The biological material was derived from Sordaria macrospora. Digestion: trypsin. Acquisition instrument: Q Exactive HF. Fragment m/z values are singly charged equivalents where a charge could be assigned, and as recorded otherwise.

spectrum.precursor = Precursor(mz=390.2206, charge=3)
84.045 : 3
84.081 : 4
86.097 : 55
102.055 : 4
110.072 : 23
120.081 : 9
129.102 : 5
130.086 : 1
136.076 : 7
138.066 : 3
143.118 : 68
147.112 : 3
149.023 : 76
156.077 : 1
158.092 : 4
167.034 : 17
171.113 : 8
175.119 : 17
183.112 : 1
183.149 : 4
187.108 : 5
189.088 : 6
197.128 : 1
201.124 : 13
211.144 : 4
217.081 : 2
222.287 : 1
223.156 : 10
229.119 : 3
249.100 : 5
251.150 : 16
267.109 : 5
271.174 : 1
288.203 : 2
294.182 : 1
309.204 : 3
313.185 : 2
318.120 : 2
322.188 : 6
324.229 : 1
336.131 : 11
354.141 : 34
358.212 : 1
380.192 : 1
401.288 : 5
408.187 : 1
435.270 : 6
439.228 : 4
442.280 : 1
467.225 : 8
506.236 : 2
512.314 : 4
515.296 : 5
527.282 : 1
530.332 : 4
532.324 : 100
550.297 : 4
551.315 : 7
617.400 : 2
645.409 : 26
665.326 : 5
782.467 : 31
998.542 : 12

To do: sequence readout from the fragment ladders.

With a charge of 3+, the precursor at m/z 390.2206 amounts to 1167.640 Da as a neutral molecule.

Reading the y ions from the C-terminus, with water plus a proton (19.018) as the start:
y1 175.119: +156.101 = R
y2 322.188: +147.069 = F
y3 435.270: +113.082 = L/I
y4 532.324: +97.054 = P
y5 645.409: +113.085 = L/I
y6 782.467: +137.058 = H
y8 998.542: +216.075 = a mass that would fit D + T, or E + S
Beyond the last y ion, up to the whole peptide (MH+): 170.11 = a mass that would fit A + V, or G + L/I

The steps fix <gap 170.11><gap 216.075>HLPLFR, where a mass stands for residues that they leave open. Any L could be I.

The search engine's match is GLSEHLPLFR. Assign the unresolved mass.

170.11 Da is GL, whose residues add up to 170.106.
216.075 Da is SE, whose residues add up to 216.075.
Its calculated mass is 1167.640 Da, and the precursor gives 1167.640.

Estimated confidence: secure, 99%
Matched peaks:
84.045  Imm-E-H2O
86.097  Imm-L/I
102.055  Imm-E
110.072  Imm-H
120.081  Imm-F
143.118  a2
158.092  y1-NH3
171.113  b2
175.119  y1
183.112  internal LS-H2O
183.149  internal LP-CO
189.088  internal SE-CO
201.124  internal LS
211.144  internal LP
217.081  internal SE
223.156  internal HL-CO
249.100  internal EH-H2O
251.150  internal HL
267.109  internal EH
322.188  y2
324.229  internal LPL
336.131  internal SEH-H2O
354.141  internal SEH
358.212  internal PLF
380.192  internal EHL
435.270  y3
467.225  internal LSEH
506.236  b5-H2O
515.296  y4-NH3
532.324  y4
645.409  y5
782.467  y6
998.542  y8